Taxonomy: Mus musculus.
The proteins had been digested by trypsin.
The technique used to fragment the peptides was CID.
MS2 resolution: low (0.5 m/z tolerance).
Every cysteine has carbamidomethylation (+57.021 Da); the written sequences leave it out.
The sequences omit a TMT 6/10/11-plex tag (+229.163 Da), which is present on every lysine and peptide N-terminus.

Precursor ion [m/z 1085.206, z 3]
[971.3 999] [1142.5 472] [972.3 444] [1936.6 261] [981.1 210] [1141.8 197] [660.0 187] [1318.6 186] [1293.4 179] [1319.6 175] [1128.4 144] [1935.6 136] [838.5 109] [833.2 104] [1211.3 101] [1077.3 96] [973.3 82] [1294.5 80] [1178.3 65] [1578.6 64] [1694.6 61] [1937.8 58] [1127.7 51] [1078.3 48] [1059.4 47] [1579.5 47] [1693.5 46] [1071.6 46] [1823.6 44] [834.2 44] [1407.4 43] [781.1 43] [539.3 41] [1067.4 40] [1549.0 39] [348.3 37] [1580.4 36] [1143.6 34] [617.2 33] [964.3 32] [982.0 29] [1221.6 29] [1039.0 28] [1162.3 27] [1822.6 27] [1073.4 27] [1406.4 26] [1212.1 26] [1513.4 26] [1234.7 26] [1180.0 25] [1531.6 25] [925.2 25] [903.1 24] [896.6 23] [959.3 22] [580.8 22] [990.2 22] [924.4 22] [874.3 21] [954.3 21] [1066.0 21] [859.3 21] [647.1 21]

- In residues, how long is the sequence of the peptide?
  It has 27 residues.

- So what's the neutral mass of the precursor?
  It comes to 3252.596 Da, via (m/z − 1.00728) × 3.

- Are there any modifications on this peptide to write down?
  The answer is no.

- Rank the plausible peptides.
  {"TNLCDMITDLGDDELPHIPSGIINQSR": "99%"}

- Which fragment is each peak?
  y5 (617.2) | y12++ (660.0) | b5 (833.2) | b5 isotope (834.2) | y15++ (838.5) | y8 (874.3) | y17++ (924.4) | y9-NH3 (954.3) | b15-H2O++ (959.3) | b6 (964.3) | y9 (971.3) | y9 isotope (972.3) | y18++ (981.1) | b7-H2O (1059.4) | y10-NH3 (1067.4) | b7 (1077.3) | b7 isotope (1078.3) | b18++ (1142.5) | b8 (1178.3) | y22++ (1211.3) | y11 (1221.6) | b9 (1293.4) | b9 isotope (1294.5) | y12 (1318.6) | y12 isotope (1319.6) | b10 (1406.4) | b12 (1578.6) | b12 isotope (1579.5) | b13 (1693.5) | b14 (1822.6) | b15 (1935.6)